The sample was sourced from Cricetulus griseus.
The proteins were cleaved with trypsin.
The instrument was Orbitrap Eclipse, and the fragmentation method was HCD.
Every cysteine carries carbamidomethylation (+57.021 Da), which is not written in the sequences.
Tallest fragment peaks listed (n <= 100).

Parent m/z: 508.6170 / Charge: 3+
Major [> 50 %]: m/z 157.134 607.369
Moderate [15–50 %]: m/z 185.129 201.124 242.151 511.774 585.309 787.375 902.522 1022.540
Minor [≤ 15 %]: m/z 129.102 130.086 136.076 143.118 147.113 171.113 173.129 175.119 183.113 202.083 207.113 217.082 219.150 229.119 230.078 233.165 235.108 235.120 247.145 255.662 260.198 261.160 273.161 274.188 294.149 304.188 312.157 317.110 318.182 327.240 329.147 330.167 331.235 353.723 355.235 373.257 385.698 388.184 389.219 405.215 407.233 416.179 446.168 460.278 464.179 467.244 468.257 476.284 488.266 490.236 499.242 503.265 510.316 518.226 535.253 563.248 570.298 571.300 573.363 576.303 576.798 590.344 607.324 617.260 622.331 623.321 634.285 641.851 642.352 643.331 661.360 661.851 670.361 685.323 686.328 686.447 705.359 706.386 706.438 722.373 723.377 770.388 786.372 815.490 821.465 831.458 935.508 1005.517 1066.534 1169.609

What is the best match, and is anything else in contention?
ALGLFSNDVPHVVR
ID confidence: 0.99

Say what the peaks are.
607.37 → y5
157.13 → a2
1022.54 → y9
242.15 → b3
585.31 → y10^2
185.13 → b2
511.77 → y9^2
935.51 → y8
706.44 → y6
821.47 → y7
464.18 → internal-FSND
670.36 → y12^2
317.11 → internal-SND
143.12 → internal-LG-28
304.19 → y5^2
175.12 → y1
327.24 → a4
274.19 → y2
468.26 → y8^2
510.32 → y4
373.26 → y3
171.11 → internal-LG
1169.61 → y10
318.18 → internal-GLF
235.11 → internal-FS
576.80 → y10-17^2
576.30 → b11^2
312.16 → internal-DVP
207.11 → internal-FS-28
661.85 → y12-17^2
353.72 → y6^2
416.18 → internal-SNDV
233.17 → internal-LF-28
230.08 → internal-ND
255.66 → y4^2
202.08 → internal-SN
590.34 → y5-17
641.85 → y11^2
642.35 → y11^2 M+1
329.15 → internal-NDV
355.24 → b4
261.16 → internal-LF
503.27 → y9-17^2
1005.52 → y9-17
235.12 → internal-PH
661.36 → y12-18^2
405.22 → internal-GLFS

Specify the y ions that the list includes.
y1, y2, y3, y4, y5, y6, y7, y8, y9, y10, y11 and y12.

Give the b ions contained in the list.
b2, b3, b4 and b11.